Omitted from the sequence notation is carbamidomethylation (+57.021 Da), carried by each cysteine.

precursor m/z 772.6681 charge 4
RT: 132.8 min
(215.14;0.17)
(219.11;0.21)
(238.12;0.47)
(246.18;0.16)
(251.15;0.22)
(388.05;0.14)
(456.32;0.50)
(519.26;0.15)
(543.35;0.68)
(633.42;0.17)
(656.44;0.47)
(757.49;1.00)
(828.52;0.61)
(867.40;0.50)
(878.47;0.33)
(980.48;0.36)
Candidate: GASTHLDQGIVATEQHLVPSAFATLSPIVK, 90%
Modifications: none | Elemental formula: C138H223N37O43 | Error: +1.0 ppm | Protein: Uncharacterized protein (LtaPh_2706400, A0A640KK59) | Neutral mass: 3086.643 Da
Peak assignments: 215.14 int. TL, 219.11 int. AF, 246.18 y_2, 251.15 int. HL, 456.32 y_4, 543.35 y_5, 656.44 y_6, 757.49 y_7, 828.52 y_8, 867.40 b_9, 980.48 b_10

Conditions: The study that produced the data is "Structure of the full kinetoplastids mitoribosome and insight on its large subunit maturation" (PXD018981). Species in the dataset: Leishmania tarentolae and Trypanosoma cruzi cruzi. enzyme=trypsin. Acquired on Q Exactive.